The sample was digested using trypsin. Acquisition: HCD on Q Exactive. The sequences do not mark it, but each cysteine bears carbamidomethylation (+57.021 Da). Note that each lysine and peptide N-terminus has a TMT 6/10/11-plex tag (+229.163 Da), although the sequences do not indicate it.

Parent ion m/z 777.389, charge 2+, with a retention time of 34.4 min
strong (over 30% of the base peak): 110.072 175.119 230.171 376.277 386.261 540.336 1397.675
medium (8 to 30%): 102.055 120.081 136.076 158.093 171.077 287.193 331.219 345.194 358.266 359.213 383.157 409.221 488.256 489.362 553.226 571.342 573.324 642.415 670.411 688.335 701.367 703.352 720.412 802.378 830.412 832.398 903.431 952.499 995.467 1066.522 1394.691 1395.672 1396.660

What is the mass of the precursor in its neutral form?
Take the m/z, subtract 1.00728, multiply what remains by 2, and you get 1552.763 Da.

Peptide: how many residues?
A total of 11 residues.

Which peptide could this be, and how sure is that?
EEAENTLQ(+0.98)SFR 98%

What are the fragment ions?
- y1, 175.12
- y3, 409.22
- y8, 995.47
- y9, 1066.52
- b1, 359.21
- b2, 488.26
- b4, 688.34
- b5, 802.38
- b6, 903.43
- y1-NH3, 158.09
- a1, 331.22
- Imm-E, 102.06
- Imm-F, 120.08
- intact tag, 230.17